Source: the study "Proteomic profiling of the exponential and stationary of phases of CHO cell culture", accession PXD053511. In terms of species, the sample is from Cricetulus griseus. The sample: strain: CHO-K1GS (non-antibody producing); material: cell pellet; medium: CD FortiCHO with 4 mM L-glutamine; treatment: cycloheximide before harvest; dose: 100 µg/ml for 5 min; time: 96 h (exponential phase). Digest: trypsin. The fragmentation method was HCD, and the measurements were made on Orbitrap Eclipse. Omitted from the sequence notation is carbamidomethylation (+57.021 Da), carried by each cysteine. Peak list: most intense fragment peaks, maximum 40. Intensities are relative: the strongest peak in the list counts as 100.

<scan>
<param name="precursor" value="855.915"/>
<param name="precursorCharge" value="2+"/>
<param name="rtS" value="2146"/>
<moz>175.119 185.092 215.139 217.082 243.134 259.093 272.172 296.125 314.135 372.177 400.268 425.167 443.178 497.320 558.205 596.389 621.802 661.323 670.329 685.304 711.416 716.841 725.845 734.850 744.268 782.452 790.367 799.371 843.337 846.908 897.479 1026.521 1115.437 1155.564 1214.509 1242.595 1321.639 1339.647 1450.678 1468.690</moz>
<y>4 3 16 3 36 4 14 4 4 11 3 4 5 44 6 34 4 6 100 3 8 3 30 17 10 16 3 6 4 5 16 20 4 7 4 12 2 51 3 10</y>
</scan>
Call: IEEPSEEDADVPKPR (99%)
Modified residues: none
Molecular formula: C72H115N19O29
Monoisotopic mass: 1709.8108 Da
Intensity explained: 96%
Cleavages seen: 14 of 14
Annotated peaks: 175.119 (y1), 272.172 (y2), 400.268 (y3), 497.320 (y4), 596.389 (y5), 711.416 (y6), 782.452 (y7), 897.479 (y8), 1026.521 (y9), 1155.564 (y10), 1242.595 (y11), 621.802 (y11(2+)), 1339.647 (y12), 670.329 (y12(2+)), 1468.690 (y13), 734.850 (y13(2+)), 799.371 (y14(2+)), 243.134 (b2), 372.177 (b3), 685.304 (b6), 1115.437 (b10), 1214.509 (b11), 1321.639 (y12-18), 661.323 (y12-18(2+)), 1450.678 (y13-18), 725.845 (y13-18(2+)), 790.367 (y14-18(2+)), 215.139 (a2), 846.908 (parent-18(2+)), 185.092 (internal PS), 217.082 (internal SE), 259.093 (internal EE), 296.125 (internal EPS-18), 314.135 (internal EPS), 443.178 (internal EEPS), 558.205 (internal PSEED)